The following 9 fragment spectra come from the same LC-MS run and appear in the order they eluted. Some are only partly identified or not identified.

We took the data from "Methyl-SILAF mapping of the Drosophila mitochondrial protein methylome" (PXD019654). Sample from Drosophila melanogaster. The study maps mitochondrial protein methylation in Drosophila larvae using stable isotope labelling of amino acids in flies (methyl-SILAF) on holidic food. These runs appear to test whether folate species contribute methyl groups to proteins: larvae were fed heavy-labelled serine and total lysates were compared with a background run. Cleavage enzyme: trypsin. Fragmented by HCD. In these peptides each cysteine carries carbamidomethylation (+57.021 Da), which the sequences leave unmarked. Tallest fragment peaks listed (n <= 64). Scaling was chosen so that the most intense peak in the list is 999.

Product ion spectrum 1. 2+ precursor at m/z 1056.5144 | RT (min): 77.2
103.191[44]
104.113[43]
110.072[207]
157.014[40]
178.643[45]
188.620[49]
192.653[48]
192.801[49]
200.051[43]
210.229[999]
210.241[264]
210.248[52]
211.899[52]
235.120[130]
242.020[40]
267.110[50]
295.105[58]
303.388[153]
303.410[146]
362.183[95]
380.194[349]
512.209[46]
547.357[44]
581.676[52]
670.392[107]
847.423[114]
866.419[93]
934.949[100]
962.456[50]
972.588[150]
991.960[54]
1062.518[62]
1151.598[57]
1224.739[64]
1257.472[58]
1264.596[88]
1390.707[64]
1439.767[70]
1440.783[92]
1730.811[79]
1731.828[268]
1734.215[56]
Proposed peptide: LEHPGGEESLVDEAGRDATK at M+2 (low)
Precursor neutral mass: 2111.014 Da (M+2 peak)
Assignments: 110.072 [immonium H] | 362.183 [b3-H2O] | 380.194 [b3] | 847.423 [y8] | 962.456 [y9] | 1390.707 [y13] | 1730.811 [y17] | 1731.828 [y17 13C]

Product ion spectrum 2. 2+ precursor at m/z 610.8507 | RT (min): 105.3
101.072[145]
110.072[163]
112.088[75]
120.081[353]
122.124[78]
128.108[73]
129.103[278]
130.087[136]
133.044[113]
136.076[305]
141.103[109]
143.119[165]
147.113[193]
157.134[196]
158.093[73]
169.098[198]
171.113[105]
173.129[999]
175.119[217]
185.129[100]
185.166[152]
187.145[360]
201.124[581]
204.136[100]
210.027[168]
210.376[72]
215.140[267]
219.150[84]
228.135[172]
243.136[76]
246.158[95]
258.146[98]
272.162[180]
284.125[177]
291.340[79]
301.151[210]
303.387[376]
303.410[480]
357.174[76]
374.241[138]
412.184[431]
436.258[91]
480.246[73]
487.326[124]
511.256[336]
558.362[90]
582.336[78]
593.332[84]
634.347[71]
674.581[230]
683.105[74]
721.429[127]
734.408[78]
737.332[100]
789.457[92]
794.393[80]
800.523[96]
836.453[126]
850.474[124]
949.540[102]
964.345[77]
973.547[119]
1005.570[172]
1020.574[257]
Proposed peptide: TVAVEYALGIGK (very high)
Mass error: +4.6 ppm; Cleavages seen: 9 of 11; Precursor neutral mass: 1219.687 Da
Assignments: 129.103 [y1-H2O] | 130.087 [y1-NH3] | 136.076 [immonium Y] | 147.113 [y1] | 173.129 [a2] | 201.124 [b2] | 204.136 [y2] | 228.135 [internal GIG] | 272.162 [b3] | 374.241 [y4] | 487.326 [y5] | 558.362 [y6] | 721.429 [y7] | 850.474 [y8] | 949.540 [y9] | 1020.574 [y10]

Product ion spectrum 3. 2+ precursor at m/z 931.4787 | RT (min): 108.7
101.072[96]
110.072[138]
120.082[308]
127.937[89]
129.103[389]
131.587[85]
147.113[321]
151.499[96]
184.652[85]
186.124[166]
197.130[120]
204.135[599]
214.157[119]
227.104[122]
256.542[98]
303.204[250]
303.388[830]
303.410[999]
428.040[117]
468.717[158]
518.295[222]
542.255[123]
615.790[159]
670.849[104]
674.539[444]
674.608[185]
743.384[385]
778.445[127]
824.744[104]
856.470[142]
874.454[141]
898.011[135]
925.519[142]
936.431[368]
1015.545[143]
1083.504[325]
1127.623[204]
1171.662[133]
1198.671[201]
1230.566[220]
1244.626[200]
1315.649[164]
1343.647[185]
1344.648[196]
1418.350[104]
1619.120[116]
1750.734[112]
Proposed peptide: RGHENNVEFFLTNVGK at M+1 (high)
Cleavages seen: 7 of 15; Precursor neutral mass: 1860.943 Da (M+1 peak)
Assignments: 110.072 [immonium H] | 120.082 [immonium F] | 129.103 [y1-H2O] | 147.113 [y1] | 186.124 [y2-H2O] | 204.135 [y2] | 303.204 [y3] | 468.717 [b8 2+] | 518.295 [y5] | 542.255 [b9 2+] | 615.790 [b10 2+] | 778.445 [y7] | 925.519 [y8] | 936.431 [b8] | 1083.504 [b9] | 1230.566 [b10] | 1343.647 [b11] | 1344.648 [b11 13C]

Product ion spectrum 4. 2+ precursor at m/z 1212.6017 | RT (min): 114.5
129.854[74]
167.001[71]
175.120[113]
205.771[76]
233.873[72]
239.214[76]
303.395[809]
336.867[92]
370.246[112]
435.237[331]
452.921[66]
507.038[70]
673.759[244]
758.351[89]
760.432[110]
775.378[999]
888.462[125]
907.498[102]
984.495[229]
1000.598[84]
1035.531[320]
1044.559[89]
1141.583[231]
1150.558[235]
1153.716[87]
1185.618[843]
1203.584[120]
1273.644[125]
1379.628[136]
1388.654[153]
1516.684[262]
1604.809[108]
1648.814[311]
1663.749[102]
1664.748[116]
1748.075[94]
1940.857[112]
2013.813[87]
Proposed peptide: KLQLGGYFHNDDFIPNEPYR at M+1 (very high)
Cleavages seen: 11 of 19; Precursor neutral mass: 2423.189 Da (M+1 peak)
Assignments: 175.120 [y1] | 370.246 [b3] | 435.237 [y3] | 758.351 [y6-NH3] | 760.432 [b7] | 775.378 [y6] | 888.462 [y7] | 907.498 [b8] | 1035.531 [y8] | 1044.559 [b9] | 1141.583 [b10-NH3] | 1150.558 [y9] | 1203.584 [parent-NH3 2+] | 1273.644 [b11] | 1379.628 [y11] | 1388.654 [b12] | 1516.684 [y12] | 1648.814 [b14] | 1663.749 [y13] | 1664.748 [y13 13C] | 1940.857 [y16]

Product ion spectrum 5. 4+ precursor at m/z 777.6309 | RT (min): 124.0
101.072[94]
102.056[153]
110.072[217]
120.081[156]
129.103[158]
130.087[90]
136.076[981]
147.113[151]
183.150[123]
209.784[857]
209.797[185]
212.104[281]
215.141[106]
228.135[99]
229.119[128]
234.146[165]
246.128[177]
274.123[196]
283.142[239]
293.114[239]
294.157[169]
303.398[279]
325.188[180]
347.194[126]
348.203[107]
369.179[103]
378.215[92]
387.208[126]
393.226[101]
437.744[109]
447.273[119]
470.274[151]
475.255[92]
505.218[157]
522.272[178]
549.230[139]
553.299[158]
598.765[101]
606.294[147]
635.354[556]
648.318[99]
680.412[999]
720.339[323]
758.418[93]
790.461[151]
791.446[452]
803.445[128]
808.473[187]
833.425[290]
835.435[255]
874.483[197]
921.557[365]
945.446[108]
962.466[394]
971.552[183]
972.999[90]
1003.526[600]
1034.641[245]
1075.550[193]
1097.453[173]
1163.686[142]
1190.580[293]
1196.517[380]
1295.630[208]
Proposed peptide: ETHHPSMYNVPNAPLNLDIELNMQAEK at M+2 (high)
Cleavages seen: 13 of 26; Precursor neutral mass: 3106.494 Da (M+2 peak)
Assignments: 101.072 [immonium Q] | 102.056 [a1] | 110.072 [immonium H] | 129.103 [y1-H2O] | 130.087 [y1-NH3] | 136.076 [immonium Y] | 147.113 [y1] | 274.123 [b7 3+] | 283.142 [internal PNA] | 325.188 [internal PLN] | 347.194 [y3] | 475.255 [y4] | 505.218 [b4] | 549.230 [b9 2+] | 553.299 [internal PLNLD] | 598.765 [b10 2+] | 606.294 [y5] | 720.339 [y6] | 833.425 [y7] | 945.446 [y8-NH3] | 962.466 [y8] | 1075.550 [y9] | 1097.453 [b9] | 1190.580 [y10] | 1196.517 [b10]

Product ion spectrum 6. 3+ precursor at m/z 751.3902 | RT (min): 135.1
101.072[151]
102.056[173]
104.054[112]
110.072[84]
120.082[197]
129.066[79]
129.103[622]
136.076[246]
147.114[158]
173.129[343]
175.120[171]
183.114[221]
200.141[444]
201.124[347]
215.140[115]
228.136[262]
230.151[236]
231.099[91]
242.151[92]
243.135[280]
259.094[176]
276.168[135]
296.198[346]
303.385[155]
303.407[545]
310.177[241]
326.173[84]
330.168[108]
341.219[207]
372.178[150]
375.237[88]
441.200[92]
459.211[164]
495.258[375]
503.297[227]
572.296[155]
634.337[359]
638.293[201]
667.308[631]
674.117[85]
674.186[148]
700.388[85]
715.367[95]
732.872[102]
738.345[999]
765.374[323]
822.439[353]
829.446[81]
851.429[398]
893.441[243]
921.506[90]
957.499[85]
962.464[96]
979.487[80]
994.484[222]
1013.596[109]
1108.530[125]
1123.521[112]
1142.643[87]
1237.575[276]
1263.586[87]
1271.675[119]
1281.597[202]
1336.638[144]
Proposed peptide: LSLEEITKVEEQLAGDGQYK at M+2 (very high)
Cleavages seen: 13 of 19; Precursor neutral mass: 2251.149 Da (M+2 peak)
Assignments: 101.072 [immonium Q] | 102.056 [immonium E] | 129.066 [internal AG] | 129.103 [y1-H2O] | 136.076 [immonium Y] | 147.114 [y1] | 173.129 [a2] | 183.114 [b2-H2O] | 201.124 [b2] | 215.140 [internal IT] | 230.151 [internal TK] | 231.099 [internal EE-CO] | 242.151 [internal QL] | 243.135 [internal LE] | 259.094 [internal EE] | 296.198 [b3-H2O] | 310.177 [y2] | 330.168 [internal SLE] | 372.178 [internal LEE] | 459.211 [internal SLEE] | 495.258 [y4] | 572.296 [b5] | 667.308 [y6] | 732.872 [y13 2+] | 738.345 [y7] | 851.429 [y8] | 962.464 [y9-NH3] | 979.487 [y9] | 1013.596 [b9] | 1108.530 [y10] | 1142.643 [b10] | 1237.575 [y11] | 1271.675 [b11] | 1336.638 [y12]

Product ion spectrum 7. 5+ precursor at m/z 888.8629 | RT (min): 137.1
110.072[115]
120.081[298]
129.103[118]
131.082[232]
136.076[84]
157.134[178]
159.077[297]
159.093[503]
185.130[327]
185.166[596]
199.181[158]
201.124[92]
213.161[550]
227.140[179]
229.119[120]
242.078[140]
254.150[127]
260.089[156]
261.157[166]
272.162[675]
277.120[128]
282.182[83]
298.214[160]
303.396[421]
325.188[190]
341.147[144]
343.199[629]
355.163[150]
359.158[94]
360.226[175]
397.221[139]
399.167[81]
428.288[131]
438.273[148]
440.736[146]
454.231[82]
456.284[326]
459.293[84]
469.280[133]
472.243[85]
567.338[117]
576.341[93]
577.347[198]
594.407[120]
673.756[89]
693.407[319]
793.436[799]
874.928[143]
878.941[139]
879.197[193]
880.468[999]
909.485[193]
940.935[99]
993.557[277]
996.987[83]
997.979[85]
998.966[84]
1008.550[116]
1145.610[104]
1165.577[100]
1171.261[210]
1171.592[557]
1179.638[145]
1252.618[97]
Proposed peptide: SALALIDGSVPWDMHRPLQESCTLQLLNFHVSEPHVVNK at M+2 (high)
Cleavages seen: 12 of 38; Precursor neutral mass: 4439.278 Da (M+2 peak)
Assignments: 110.072 [immonium H] | 120.081 [immonium F] | 129.103 [y1-H2O] | 131.082 [y2 2+] | 159.077 [b2] | 159.093 [immonium W] | 242.078 [internal DGS-H2O] | 254.150 [b3-H2O] | 260.089 [internal DGS] | 261.157 [y2] | 272.162 [b3] | 298.214 [internal LAL] | 325.188 [b4-H2O] | 343.199 [b4] | 359.158 [internal DGSV] | 360.226 [y3] | 399.167 [internal PWD] | 428.288 [a5] | 438.273 [b5-H2O] | 456.284 [b5] | 459.293 [y4] | 469.280 [internal QLLN] | 693.407 [y6] | 909.485 [y8] | 1008.550 [y9] | 1145.610 [y10] | 1171.261 [y29 3+] | 1171.592 [y29 3+ 13C]

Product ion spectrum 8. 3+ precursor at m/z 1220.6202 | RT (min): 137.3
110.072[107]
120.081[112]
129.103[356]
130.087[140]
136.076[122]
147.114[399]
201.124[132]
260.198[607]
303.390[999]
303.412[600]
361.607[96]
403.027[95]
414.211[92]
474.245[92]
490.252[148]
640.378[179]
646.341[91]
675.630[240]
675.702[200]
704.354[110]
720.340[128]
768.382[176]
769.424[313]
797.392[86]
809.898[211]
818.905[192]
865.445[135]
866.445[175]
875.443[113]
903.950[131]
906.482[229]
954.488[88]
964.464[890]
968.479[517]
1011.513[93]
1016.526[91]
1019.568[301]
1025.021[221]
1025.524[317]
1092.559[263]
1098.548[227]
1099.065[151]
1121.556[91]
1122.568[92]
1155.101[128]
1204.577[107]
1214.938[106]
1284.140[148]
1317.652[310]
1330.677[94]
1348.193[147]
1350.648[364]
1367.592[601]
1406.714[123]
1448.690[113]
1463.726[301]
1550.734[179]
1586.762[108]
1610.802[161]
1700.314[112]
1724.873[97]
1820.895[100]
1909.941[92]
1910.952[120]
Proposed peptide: RQELIEHLSNADETLGELFLEEKPFTEDDIK at M+1 (very high)
Cleavages seen: 21 of 30; Precursor neutral mass: 3658.839 Da (M+1 peak)
Assignments: 110.072 [immonium H] | 120.081 [immonium F] | 129.103 [y1-H2O] | 130.087 [y1-NH3] | 147.114 [y1] | 201.124 [internal LS] | 260.198 [y2] | 414.211 [b3] | 490.252 [y4] | 640.378 [b5] | 646.341 [b11 2+] | 720.340 [y6] | 768.382 [b13 2+] | 769.424 [b6] | 797.392 [y13-NH3 2+] | 809.898 [b14-H2O 2+] | 818.905 [b14 2+] | 866.445 [b15-H2O 2+] | 875.443 [b15 2+] | 903.950 [b16 2+] | 906.482 [b7] | 964.464 [y8] | 968.479 [b17 2+] | 1019.568 [b8] | 1025.021 [b18 2+] | 1025.524 [b18 2+ 13C] | 1092.559 [y9] | 1098.548 [b19 2+] | 1155.101 [b20 2+] | 1204.577 [y10-NH3] | 1284.140 [b22 2+] | 1348.193 [b23 2+] | 1350.648 [y11] | 1406.714 [b12] | 1463.726 [y12] | 1610.802 [y13] | 1700.314 [b29 2+] | 1909.941 [y16] | 1910.952 [y16 13C]

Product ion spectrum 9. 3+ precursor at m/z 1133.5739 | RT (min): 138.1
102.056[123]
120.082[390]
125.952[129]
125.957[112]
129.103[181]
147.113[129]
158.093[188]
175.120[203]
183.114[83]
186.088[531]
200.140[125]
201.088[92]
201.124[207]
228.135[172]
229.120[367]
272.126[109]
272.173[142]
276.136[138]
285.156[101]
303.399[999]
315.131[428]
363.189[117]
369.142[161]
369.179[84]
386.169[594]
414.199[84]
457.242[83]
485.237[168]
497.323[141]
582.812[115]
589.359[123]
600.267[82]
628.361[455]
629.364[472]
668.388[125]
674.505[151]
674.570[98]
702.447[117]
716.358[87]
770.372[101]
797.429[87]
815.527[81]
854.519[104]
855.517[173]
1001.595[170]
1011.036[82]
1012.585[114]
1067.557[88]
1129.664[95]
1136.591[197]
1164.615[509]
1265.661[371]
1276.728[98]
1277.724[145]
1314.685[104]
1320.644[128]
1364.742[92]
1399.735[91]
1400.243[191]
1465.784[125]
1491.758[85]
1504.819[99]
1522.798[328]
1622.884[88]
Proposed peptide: NAEAVDGLQDLGFGFIEVGTVTPAAQEGNPKPR at M+1 (high); or NAEAVDGLQ(+0.98)DLGFGFIEVGTVTPAAQEGNPKPR (very low)
Cleavages seen: 18 of 32; Precursor neutral mass: 3397.700 Da (M+1 peak)
Assignments (best match): 102.056 [immonium E] | 120.082 [immonium F] | 158.093 [a2] | 175.120 [y1] | 183.114 [internal TV-H2O] | 186.088 [b2] | 201.088 [internal AE] | 201.124 [internal TV] | 229.120 [internal DL] | 272.126 [internal AEA] | 272.173 [y2] | 315.131 [b3] | 369.142 [b4-NH3] | 386.169 [b4] | 414.199 [internal DGLQ] | 457.242 [a5] | 485.237 [b5] | 497.323 [y4] | 582.812 [y11 2+] | 600.267 [b6] | 668.388 [y6] | 770.372 [b8] | 797.429 [y7] | 1067.557 [y10] | 1136.591 [y22 2+] | 1164.615 [y11] | 1265.661 [y12] | 1314.685 [y25 2+] | 1364.742 [y13] | 1399.735 [y27 2+] | 1400.243 [y27 2+ 13C] | 1465.784 [y14] | 1522.798 [y15]